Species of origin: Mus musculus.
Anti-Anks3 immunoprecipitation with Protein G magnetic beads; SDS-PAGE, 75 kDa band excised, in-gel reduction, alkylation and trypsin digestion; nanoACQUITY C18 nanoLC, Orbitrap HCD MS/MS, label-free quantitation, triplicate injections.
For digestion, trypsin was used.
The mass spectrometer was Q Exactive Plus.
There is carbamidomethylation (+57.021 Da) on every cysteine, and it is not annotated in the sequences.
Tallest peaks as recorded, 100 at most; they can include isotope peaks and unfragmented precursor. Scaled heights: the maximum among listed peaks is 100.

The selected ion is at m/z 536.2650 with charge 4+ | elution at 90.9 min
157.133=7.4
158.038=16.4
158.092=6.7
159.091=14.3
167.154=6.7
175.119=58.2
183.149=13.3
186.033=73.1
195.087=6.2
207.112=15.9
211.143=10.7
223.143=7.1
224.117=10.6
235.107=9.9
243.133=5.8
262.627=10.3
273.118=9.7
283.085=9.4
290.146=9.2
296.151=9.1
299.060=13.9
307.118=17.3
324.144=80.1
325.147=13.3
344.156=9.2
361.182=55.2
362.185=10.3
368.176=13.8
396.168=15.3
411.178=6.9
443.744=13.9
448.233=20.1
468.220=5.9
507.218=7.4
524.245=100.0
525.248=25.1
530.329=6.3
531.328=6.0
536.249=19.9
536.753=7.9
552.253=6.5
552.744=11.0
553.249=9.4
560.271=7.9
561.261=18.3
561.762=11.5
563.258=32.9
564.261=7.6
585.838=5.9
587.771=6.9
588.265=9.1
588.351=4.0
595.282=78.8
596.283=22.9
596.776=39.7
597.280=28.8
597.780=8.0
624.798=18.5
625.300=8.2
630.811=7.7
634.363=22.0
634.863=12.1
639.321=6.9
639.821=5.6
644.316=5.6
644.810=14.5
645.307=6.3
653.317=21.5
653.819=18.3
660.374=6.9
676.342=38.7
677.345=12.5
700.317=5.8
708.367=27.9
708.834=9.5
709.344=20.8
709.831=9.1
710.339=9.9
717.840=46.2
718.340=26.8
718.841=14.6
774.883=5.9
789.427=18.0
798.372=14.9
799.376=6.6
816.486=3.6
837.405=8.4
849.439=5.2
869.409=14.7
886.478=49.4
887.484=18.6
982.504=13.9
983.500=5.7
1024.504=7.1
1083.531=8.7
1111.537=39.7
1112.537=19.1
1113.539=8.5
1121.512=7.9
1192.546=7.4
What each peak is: [(158.092, "y1-17"), (159.091, "imm. W"), (175.119, "y1"), (207.112, "int. AY-28"), (235.107, "int. AY"), (243.133, "int. LE"), (262.627, "y4^2"), (273.118, "y2-17"), (290.146, "y2"), (296.151, "a2"), (324.144, "b2"), (325.147, "b2+i"), (344.156, "y3-17"), (361.182, "y3"), (362.185, "y3+i"), (411.178, "b3"), (507.218, "y4-17"), (524.245, "y4"), (525.248, "y4+i"), (552.253, "b10-18^2"), (552.744, "b10-17^2"), (553.249, "b10-17^2+i"), (560.271, "y10-17^2"), (561.261, "b10^2"), (561.762, "b10^2+i"), (587.771, "b11-18^2"), (588.265, "b11-17^2"), (595.282, "y5"), (596.283, "y5+i"), (596.776, "b11^2"), (597.280, "b11^2+i"), (597.780, "b11^2+2i"), (644.316, "b12-18^2"), (644.810, "b12-17^2"), (645.307, "b12-17^2+i"), (653.317, "b12^2"), (653.819, "b12^2+i"), (708.367, "y6"), (708.834, "b13-18^2"), (709.344, "y13^2"), (717.840, "b13^2"), (718.340, "b13^2+i"), (718.841, "b13^2+2i"), (837.405, "y7"), (1121.512, "b10"), (1192.546, "b11")]
Interpretation: WHSSARPPSDALELAYADR - 99%
PTMs: none | Elemental formula: C94H140N28O30 | Explained intensity: 56% | Backbone bonds with an ion: 12 of 18 | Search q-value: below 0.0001 | From protein: Ankyrin repeat and SAM domain-containing protein 3 (Anks3, Q9CZK6) | Location: 484-502 | Organism: Mus musculus | Order not shown by the fragments: W1-H2, S4-R6, P7-D10